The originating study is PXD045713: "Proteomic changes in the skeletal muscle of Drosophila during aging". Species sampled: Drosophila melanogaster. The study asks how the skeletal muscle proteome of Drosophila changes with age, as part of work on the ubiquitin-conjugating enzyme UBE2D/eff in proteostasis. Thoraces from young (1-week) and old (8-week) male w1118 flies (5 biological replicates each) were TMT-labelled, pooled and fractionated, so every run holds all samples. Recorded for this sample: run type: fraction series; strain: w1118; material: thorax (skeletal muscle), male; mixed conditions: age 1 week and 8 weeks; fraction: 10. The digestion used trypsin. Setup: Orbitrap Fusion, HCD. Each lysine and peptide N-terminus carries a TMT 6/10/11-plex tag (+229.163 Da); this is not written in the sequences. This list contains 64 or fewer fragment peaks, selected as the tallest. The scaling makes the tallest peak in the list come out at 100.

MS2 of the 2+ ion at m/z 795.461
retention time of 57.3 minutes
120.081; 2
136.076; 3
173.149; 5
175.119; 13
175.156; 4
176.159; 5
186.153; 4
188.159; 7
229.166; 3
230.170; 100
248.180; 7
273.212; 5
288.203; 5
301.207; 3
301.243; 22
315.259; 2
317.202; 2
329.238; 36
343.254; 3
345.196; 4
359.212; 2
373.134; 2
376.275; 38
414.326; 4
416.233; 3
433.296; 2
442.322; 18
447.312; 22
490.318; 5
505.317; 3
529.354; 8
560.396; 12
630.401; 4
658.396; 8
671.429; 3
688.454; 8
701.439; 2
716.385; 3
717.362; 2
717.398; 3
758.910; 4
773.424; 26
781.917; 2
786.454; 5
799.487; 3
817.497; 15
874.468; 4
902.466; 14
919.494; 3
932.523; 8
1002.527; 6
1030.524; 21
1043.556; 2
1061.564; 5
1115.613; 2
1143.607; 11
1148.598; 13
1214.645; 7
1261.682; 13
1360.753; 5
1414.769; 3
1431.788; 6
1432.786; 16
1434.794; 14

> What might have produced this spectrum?
VLSEDEQLAK (99%)

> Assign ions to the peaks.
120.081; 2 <none>
136.076; 3 <none>
173.149; 5 <none>
175.119; 13 <none>
175.156; 4 <none>
176.159; 5 <none>
186.153; 4 <none>
188.159; 7 <none>
229.166; 3 <none>
230.170; 100 <whole tag>
248.180; 7 <none>
273.212; 5 <none>
288.203; 5 <none>
301.207; 3 <none>
301.243; 22 <a1+>
315.259; 2 <none>
317.202; 2 <none>
329.238; 36 <b1+>
343.254; 3 <none>
345.196; 4 <none>
359.212; 2 <none>
373.134; 2 <int. DEQ>
376.275; 38 <y1+>
414.326; 4 <a2+>
416.233; 3 <none>
433.296; 2 <none>
442.322; 18 <b2+>
447.312; 22 <y2+>
490.318; 5 <none>
505.317; 3 <none>
529.354; 8 <b3+>
560.396; 12 <y3+>
630.401; 4 <a4+>
658.396; 8 <b4+>
671.429; 3 <y4-NH3+>
688.454; 8 <y4+>
701.439; 2 <none>
716.385; 3 <none>
717.362; 2 <none>
717.398; 3 <none>
758.910; 4 <none>
773.424; 26 <b5+>
781.917; 2 <none>
786.454; 5 <precursor-H2O++>
799.487; 3 <y5-H2O+>
817.497; 15 <y5+>
874.468; 4 <a6+>
902.466; 14 <b6+>
919.494; 3 <none>
932.523; 8 <y6+>
1002.527; 6 <a7+>
1030.524; 21 <b7+>
1043.556; 2 <y7-H2O+>
1061.564; 5 <y7+>
1115.613; 2 <a8+>
1143.607; 11 <b8+>
1148.598; 13 <y8+>
1214.645; 7 <b9+>
1261.682; 13 <y9+>
1360.753; 5 <none>
1414.769; 3 <none>
1431.788; 6 <none>
1432.786; 16 <none>
1434.794; 14 <none>

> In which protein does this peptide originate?
Uncharacterized protein, isoform H (CG17926, M9NFP8), residues 1857 to 1866; the same sequence is also encoded elsewhere (other genes: 4).